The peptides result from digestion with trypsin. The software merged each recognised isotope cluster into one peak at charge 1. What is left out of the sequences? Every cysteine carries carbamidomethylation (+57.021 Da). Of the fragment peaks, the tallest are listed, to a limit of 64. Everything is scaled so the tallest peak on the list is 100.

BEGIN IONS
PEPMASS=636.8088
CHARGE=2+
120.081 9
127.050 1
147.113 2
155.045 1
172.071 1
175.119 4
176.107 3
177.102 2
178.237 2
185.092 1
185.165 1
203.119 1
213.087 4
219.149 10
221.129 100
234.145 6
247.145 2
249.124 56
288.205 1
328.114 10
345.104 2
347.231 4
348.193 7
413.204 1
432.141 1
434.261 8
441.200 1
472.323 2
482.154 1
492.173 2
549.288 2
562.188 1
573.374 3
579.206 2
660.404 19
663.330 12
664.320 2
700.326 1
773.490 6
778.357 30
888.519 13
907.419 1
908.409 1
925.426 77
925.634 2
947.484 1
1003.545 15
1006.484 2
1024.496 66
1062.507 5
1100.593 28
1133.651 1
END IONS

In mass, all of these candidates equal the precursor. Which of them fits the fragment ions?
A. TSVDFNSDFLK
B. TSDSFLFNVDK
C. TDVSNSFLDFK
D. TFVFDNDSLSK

D, namely TFVFDNDSLSK. Matched b and y ions by option: 1 for A, 1 for B, 1 for C and 11 for D.

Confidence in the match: 0.99
Matched peaks:
- 120.08: F immonium
- 147.11: y1
- 219.15: internal FV-CO
- 221.13: a2
- 234.15: y2
- 247.15: internal FV
- 249.12: b2
- 345.10: internal DND
- 347.23: y3
- 348.19: b3
- 434.26: y4
- 492.17: internal FDND
- 549.29: y5
- 663.33: y6
- 778.36: y7
- 907.42: y8-H2O
- 908.41: y8-NH3
- 925.43: y8
- 1006.48: y9-H2O
- 1024.50: y9